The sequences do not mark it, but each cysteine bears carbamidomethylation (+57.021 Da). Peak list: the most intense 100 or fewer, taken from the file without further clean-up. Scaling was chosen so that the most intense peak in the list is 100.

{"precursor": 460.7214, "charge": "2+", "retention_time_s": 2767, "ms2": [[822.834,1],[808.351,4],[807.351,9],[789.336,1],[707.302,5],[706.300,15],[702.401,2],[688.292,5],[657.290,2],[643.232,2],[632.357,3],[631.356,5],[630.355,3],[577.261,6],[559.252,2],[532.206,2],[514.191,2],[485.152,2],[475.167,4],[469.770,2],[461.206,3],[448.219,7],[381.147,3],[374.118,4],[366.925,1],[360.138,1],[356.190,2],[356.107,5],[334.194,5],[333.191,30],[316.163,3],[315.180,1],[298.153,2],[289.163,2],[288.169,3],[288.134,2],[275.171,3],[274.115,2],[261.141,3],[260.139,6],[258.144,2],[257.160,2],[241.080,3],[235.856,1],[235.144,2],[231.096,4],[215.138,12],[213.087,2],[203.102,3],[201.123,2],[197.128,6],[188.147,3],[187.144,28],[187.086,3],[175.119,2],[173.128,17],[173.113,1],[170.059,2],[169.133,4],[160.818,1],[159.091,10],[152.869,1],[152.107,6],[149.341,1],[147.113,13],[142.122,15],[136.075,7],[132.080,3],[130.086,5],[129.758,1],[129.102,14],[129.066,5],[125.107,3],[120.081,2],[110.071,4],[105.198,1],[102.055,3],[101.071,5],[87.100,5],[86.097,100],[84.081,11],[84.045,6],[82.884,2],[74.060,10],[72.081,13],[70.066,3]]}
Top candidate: LTEEDWK - secure
Calculated mass: 919.4287 Da
Error: -0.5 ppm
Cleavages seen: 6 of 6
Taxon: Bacillus atrophaeus
Order not shown by the fragments: none
Assignments: 74.06 is imm(T), 84.05 is imm(E-H2O), 84.08 is imm(K-NH3), 86.10 is imm(L/I), 87.10 is imm(L/I) M+1, 102.06 is imm(E), 129.10 is y1-H2O, 130.09 is y1-NH3, 147.11 is y1, 159.09 is imm(W), 187.14 is a2, 188.15 is a2 M+1, 197.13 is b2-H2O, 203.10 is internal-TE-CO, 213.09 is internal-TE-H2O, 215.14 is b2, 231.10 is internal-TE, 315.18 is y2-H2O, 316.16 is y2-NH3, 333.19 is y2, 334.19 is y2 M+1, 356.11 is internal-EED-H2O, 360.14 is internal-TEE, 374.12 is internal-EED, 448.22 is y3, 475.17 is internal-TEED, 559.25 is y4-H2O, 577.26 is y4, 688.29 is y5-H2O, 706.30 is y5, 707.30 is y5 M+1, 789.34 is y6-H2O, 807.35 is y6, 808.35 is y6 M+1

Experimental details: The sample analysed here came from Bacillus atrophaeus ATCC 9372. Protease used: trypsin. Instrument of acquisition: Q Exactive HF.